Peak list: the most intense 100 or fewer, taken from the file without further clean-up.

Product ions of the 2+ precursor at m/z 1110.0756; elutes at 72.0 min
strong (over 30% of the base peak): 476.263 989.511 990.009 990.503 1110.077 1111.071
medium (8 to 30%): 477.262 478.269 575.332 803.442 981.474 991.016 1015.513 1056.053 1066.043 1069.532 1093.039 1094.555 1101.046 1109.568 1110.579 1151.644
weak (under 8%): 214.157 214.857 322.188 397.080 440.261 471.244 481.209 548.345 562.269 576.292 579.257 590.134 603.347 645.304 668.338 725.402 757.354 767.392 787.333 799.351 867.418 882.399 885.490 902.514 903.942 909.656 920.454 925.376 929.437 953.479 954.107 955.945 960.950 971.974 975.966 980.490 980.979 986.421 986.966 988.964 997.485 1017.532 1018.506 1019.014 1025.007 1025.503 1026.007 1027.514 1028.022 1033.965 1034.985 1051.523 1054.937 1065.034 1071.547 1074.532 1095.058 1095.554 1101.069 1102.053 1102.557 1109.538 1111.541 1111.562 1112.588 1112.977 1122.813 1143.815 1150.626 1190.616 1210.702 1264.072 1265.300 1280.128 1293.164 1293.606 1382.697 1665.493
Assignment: [Carbamidomethyl]-LAPILC[Carbamidomethyl]DGTATFVDLVPGFR
Est. probability: 70%
Could also be: anything else - 30%
Neutral mass: 2218.137 Da
Peaks accounted for: a2 = 214.157; y2 = 322.188; y4 = 476.263; y4 iso1 = 477.262; y5 = 575.332; b6 = 725.402; y7 = 803.442; y8-NH3 = 885.490; y8 = 902.514; b9-H2O = 980.490; y18²⁺ = 989.511; y18²⁺ iso1 = 990.009; y18²⁺ iso2 = 990.503; b10-H2O = 1051.523; b10 = 1069.532; p²⁺ = 1110.077; p²⁺ iso1 = 1110.579; p²⁺ iso2 = 1111.071; y10 = 1150.626

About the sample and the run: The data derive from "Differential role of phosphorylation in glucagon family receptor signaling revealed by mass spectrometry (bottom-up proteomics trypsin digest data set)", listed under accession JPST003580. The specimen is from Homo sapiens. Recorded for this sample: strain: FreeStyle 293-F; material: cells; treatment: glucagon (1-29); dose: 1 µM; time: 10 min. The proteins were cleaved with trypsin.